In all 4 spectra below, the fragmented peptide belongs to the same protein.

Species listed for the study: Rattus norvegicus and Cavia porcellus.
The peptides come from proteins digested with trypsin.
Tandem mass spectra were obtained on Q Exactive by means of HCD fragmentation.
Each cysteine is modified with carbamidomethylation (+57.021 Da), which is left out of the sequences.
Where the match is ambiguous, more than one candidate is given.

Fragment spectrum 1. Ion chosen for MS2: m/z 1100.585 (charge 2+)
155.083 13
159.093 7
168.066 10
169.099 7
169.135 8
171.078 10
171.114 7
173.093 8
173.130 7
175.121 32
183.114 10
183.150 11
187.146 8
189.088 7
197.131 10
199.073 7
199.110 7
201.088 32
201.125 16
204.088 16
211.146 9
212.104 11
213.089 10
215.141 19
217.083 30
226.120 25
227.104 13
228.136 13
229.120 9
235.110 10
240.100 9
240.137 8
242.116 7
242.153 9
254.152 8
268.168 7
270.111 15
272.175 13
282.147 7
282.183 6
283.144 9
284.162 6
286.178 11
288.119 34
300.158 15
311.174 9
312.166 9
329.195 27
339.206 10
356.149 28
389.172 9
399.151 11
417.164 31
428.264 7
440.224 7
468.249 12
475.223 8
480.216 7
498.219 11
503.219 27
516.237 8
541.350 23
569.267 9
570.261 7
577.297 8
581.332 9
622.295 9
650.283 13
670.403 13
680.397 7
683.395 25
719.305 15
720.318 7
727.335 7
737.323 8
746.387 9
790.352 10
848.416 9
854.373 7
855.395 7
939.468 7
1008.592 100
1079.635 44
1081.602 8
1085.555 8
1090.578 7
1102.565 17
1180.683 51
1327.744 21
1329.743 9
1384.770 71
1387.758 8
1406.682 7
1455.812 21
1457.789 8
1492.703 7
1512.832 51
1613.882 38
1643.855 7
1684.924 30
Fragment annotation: 175.121 = y_1 +R, 272.175 = y_2 +P, 329.195 = y_3 +G, 428.264 = y_4 +V, 541.350 = y_5 +L, 670.403 = y_6 +E, 1008.592 = y_9 +PQI, 1079.635 = y_10 +A, 1180.683 = y_11 +T, 1327.744 = y_12 +F, 1384.770 = y_13 +G, 1455.812 = y_14 +A, 1512.832 = y_15 +G, 1613.882 = y_16 +T, 1684.924 = y_17 +A, 217.083 = b_2 +SE, 288.119 = b_3 +A, 417.164 = b_4 +E, 516.237 = b_5 +V, 312.166 = y_3-NH3, 199.073 = b_2-H2O, 270.111 = b_3-H2O, 399.151 = b_4-H2O, 498.219 = b_5-H2O, 569.267 = b_6-H2O, 727.335 = b_8-H2O, 855.395 = b_10-H2O, 189.088 = a_2, 389.172 = a_4, 155.083 = int(GP), 169.099 = int(AP), 171.114 = int(VA), 173.093 = int(AT), 201.088 = int(EA), 201.125 = int(EV-CO), 226.120 = int(PQ), 229.120 = int(EV), 242.153 = int(QI), 254.152 = int(VGP), 282.147 = int(AEV-H2O), 300.158 = int(AEV), 339.206 = int(PQI), 468.249 = int(PQIE), 581.332 = int(PQIEL)
Possible peptides:
  SEAEVATGAGFTAPQIELVGPR (very strong)

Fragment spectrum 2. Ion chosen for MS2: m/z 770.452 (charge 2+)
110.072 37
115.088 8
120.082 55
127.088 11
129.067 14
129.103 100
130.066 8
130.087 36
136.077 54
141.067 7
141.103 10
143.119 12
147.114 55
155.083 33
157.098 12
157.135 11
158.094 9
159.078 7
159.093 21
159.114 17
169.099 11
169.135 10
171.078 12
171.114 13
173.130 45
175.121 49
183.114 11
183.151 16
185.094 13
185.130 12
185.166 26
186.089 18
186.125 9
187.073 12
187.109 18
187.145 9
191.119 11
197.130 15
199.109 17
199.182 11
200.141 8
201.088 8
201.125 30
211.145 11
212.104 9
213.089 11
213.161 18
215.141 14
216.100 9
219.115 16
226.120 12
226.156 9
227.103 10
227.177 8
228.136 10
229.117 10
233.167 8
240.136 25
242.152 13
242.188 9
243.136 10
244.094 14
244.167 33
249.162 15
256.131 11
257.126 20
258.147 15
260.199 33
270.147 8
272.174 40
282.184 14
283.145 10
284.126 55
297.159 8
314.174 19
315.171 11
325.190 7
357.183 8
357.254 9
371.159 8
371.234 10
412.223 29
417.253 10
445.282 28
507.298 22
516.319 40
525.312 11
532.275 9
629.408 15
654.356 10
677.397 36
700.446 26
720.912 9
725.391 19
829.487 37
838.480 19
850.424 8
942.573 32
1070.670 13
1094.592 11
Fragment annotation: 147.114 = y_1 +K, 260.199 = y_2 +L, 445.282 = y_4 +GQ, 516.319 = y_5 +A, 629.408 = y_6 +I, 700.446 = y_7 +A, 829.487 = y_8 +E, 942.573 = y_9 +L, 1070.670 = y_10 +K, 677.397 = y_13^2+ +PGE, 720.912 = y_14^2+ +S, 187.109 = b_2 +VS, 129.103 = y_1-H2O, 130.087 = y_1-NH3, 242.188 = y_2-H2O, 371.234 = y_3-NH3, 169.099 = b_2-H2O, 412.223 = b_8-NH3^2+, 159.114 = a_2, 242.152 = int(IAG), 257.126 = int(AGQ), 284.126 = int(PGE), 297.159 = int(GEK-H2O), 314.174 = int(LEA), 315.171 = int(GEK), 371.159 = int(SPGE), 525.312 = int(PGEKL), 654.356 = int(PGEKLE)
Possible peptides:
  VSPGEKLEAIAGQLK (very strong)

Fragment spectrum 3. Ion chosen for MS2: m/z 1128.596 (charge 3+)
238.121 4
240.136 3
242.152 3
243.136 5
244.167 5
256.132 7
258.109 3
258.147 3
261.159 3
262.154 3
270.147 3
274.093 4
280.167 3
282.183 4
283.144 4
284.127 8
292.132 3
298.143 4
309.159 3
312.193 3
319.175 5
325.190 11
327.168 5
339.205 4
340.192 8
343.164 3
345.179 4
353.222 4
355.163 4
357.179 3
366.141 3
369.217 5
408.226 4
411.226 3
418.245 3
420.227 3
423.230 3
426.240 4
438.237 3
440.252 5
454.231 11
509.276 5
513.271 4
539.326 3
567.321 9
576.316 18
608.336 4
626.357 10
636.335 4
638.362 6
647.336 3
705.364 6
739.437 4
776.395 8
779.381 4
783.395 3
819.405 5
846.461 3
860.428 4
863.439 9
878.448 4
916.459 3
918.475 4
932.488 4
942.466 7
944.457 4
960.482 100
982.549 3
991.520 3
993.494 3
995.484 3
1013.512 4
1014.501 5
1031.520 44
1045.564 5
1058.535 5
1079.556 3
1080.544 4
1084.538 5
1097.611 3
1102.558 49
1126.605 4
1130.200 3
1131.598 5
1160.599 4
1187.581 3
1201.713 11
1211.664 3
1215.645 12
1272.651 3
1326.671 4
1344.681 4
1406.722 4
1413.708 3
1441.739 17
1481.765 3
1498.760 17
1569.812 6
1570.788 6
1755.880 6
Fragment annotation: 262.154 = y_2 +SR, 319.175 = y_3 +G, 418.245 = y_4 +V, 576.316 = y_6 +GT, 705.364 = y_7 +E, 776.395 = y_8 +A, 863.439 = y_9 +S, 960.482 = y_10 +P, 1031.520 = y_11 +A, 1102.558 = y_12 +A, 1215.645 = y_13 +I, 1344.681 = y_14 +E, 1441.739 = y_15 +P, 1498.760 = y_16 +G, 1569.812 = y_17 +A, 1755.880 = y_19 +GE, 995.484 = y_21^2+ +SF, 942.466 = y_10-H2O, 1013.512 = y_11-H2O, 1014.501 = y_11-NH3, 1084.538 = y_12-H2O, 1326.671 = y_14-H2O, 256.132 = b_3-H2O, 369.217 = b_4-H2O, 426.240 = b_5-H2O, 539.326 = b_6-H2O, 626.357 = b_7-H2O, 739.437 = b_8-H2O, 240.136 = int(AAP), 243.136 = int(EL), 258.109 = int(GEA), 258.147 = int(SLG), 284.127 = int(GPE), 292.132 = int(SFG), 325.190 = int(PQV), 327.168 = int(AAPS), 339.205 = int(LPQ), 340.192 = int(PEI), 345.179 = int(SSLG), 353.222 = int(IAAP), 355.163 = int(EAGP), 357.179 = int(QVE), 411.226 = int(PEIA), 454.231 = int(PQVE), 567.321 = int(PQVEL)
Possible peptides:
  VSSLGISLPQVELASFGEAGPEIAAPSAEGTVGSR (very strong)

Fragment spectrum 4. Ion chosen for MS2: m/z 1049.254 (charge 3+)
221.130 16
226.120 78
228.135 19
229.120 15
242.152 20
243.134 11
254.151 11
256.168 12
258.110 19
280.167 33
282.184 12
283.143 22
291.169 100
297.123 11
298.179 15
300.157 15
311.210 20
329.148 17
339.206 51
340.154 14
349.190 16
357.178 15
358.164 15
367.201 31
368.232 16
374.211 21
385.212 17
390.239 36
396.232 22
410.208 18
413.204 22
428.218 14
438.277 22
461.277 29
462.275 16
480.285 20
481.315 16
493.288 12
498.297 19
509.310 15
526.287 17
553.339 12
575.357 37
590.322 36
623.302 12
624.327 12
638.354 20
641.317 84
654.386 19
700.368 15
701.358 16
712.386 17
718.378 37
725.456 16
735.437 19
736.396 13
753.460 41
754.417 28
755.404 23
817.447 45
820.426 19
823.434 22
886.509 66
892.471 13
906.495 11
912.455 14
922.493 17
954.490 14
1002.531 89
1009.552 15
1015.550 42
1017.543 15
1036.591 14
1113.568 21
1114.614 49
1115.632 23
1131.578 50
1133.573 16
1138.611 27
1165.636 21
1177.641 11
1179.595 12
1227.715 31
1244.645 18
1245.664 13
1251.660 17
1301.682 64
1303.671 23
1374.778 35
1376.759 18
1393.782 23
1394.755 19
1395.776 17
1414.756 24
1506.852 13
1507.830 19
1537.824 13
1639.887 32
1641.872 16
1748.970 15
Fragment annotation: 291.169 = y_3 +SGK, 390.239 = y_4 +V, 461.277 = y_5 +A, 590.322 = y_6 +E, 718.378 = y_7 +Q, 817.447 = y_8 +V, 1002.531 = y_10 +GQ, 1131.578 = y_11 +E, 1244.645 = y_12 +L, 1301.682 = y_13 +G, 1414.756 = y_14 +L, 1639.887 = y_17 +PGA, 256.168 = b_3 +VGV, 553.339 = b_6 +PSL, 753.460 = b_8 +SL, 1165.636 = b_12, 1393.782 = b_14 +LD, 1506.852 = b_15 +L, 700.368 = y_7-H2O, 701.358 = y_7-NH3, 1113.568 = y_11-H2O, 735.437 = b_8-H2O, 226.120 = int(PGA), 242.152 = int(GAL), 254.151 = int(GVP), 280.167 = int(PSL-H2O), 298.179 = int(PSL), 300.157 = int(GLE), 329.148 = int(QEA), 339.206 = int(LPGA), 340.154 = int(ELD-H2O), 357.178 = int(VQE), 358.164 = int(ELD), 385.212 = int(PSLS), 413.204 = int(PSVE), 428.218 = int(LEGQ), 498.297 = int(PSLSL), 509.310 = int(PGALGL), 641.317 = int(PSVELD)
Possible peptides:
  VGVPSLSLPSVELDLPGALGLEGQVQEAVSGK (very strong)

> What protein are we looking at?
Periaxin (Prx, Q63425, Rattus norvegicus).

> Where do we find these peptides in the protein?
SEAEVATGAGFTAPQIELVGPR (219-240), VGVPSLSLPSVELDLPGALGLEGQVQEAVSGK (785-816), VSPGEKLEAIAGQLK (1019-1033), VSSLGISLPQVELASFGEAGPEIAAPSAEGTVGSR (1078-1112).

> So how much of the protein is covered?
They account for 104 of the protein's 1383 residues (8%).